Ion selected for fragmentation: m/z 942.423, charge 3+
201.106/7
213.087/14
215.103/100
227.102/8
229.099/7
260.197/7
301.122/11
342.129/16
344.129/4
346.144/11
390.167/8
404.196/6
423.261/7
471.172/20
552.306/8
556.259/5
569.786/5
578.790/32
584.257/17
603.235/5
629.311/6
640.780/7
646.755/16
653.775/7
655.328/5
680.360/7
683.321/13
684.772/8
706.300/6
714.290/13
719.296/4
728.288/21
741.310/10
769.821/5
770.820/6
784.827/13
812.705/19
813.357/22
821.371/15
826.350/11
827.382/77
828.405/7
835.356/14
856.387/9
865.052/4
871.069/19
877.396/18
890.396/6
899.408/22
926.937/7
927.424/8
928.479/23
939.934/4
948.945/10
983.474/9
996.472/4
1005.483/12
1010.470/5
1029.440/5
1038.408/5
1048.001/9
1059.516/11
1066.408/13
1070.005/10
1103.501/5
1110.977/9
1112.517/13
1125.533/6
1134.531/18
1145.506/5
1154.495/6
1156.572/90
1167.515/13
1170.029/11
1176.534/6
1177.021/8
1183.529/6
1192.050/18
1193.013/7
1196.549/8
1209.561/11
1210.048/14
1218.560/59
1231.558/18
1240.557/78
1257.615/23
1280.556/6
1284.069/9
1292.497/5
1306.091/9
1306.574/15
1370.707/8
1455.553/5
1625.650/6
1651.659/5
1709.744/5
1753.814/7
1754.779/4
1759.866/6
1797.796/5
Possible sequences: {"DVMPDEEIVPEYLTPMTFQEYLK + a calcium ion in place of two protons (+37.947 Da) (site open)": "90%"}
Peak assignments: 215.103 -> b2; 1156.572 -> y9; 1240.557 -> y20++; 827.382 -> y20+++; 578.790 -> y9++; 928.479 -> y7; 1257.615 -> y10; 899.408 -> y14++; 471.172 -> int. PDEE; 1134.531 -> y18++; 1192.050 -> y19++; 1231.558 -> y20-H2O++; 584.257 -> int. PDEEI; 342.129 -> int. PDE; 213.087 -> int. PD; 683.321 -> int. PDEEIV; 1005.483 -> y16++; 346.144 -> b3; 1059.516 -> y8; 948.945 -> y15++; 1070.005 -> y17++; 1306.091 -> y21++; 552.306 -> y4; 1370.707 -> y11; 201.106 -> int. MP-CO; 229.099 -> int. MP; 423.261 -> y3; 680.360 -> y5; 260.197 -> y2; 629.311 -> y10++; 1183.529 -> y19-NH3++; 890.396 -> y14-H2O++; 1125.533 -> b10; 1292.497 -> b11; 1455.553 -> b12; 1651.659 -> b14-H2O; 569.786 -> y9-H2O++; 1797.796 -> y14; 344.129 -> int. MPD; 996.472 -> y16-H2O++; 939.934 -> y15-H2O++

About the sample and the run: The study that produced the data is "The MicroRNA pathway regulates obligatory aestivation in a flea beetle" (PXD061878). Sampled organism(s): Psylliodes chrysocephalus. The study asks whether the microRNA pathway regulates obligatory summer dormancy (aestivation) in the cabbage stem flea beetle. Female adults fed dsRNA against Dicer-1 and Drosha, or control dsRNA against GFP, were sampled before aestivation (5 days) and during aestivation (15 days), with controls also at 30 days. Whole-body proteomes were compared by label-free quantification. The sample: material: whole body, adult females (pool of 4). The proteins underwent trypsin digestion. Fragmentation by HCD; spectra measured on Q Exactive.